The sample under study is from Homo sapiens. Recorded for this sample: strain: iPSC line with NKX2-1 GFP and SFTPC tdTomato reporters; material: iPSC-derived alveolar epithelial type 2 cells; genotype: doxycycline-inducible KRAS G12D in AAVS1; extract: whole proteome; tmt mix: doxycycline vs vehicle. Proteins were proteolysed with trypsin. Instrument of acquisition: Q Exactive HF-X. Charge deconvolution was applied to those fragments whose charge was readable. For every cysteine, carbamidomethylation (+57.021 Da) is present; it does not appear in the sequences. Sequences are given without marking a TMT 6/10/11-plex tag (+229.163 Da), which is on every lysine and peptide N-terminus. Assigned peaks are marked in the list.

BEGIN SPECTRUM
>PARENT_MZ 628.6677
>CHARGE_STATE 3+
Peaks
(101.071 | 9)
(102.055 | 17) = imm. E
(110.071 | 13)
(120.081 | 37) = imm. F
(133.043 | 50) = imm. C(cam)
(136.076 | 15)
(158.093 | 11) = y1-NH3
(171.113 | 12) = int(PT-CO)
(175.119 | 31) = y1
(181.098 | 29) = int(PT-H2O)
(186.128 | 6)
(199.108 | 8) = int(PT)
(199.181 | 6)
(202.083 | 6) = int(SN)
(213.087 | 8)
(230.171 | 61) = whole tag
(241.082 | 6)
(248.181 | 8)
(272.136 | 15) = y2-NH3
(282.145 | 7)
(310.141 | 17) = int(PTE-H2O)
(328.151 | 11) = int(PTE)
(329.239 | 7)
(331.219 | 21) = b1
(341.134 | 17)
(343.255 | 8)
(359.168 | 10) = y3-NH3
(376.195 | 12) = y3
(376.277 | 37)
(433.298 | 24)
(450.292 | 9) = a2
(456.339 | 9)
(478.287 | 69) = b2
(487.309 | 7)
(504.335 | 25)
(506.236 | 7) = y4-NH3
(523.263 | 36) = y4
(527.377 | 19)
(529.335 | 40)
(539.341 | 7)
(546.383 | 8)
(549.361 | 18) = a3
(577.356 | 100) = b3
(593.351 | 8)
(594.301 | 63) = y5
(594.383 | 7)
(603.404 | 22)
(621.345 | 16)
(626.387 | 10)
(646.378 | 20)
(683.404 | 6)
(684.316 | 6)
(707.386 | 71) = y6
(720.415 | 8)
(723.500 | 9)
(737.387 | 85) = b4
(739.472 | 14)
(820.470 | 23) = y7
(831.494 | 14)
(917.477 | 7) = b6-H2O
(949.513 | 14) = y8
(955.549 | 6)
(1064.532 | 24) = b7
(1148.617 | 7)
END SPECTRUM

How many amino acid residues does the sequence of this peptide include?
Its length is 14 residues.

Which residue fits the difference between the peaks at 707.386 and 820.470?
Gap 113.084: leucine or isoleucine (L/I), residue mass 113.084.

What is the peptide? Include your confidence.
TFVCPTEIIAFSNR
P(correct): 0.99

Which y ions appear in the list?
y1, y3, y4, y5, y6, y7 and y8.

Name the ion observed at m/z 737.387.
The annotation at m/z 737.387 is b4, which stands for the first 4 residues (TFVC), charge 1+.

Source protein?
Peroxiredoxin-2 (PRDX2, P32119), residues 48 to 61.

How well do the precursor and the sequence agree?
Compared with the calculated m/z (628.6677), the error amounts to -0.1 ppm.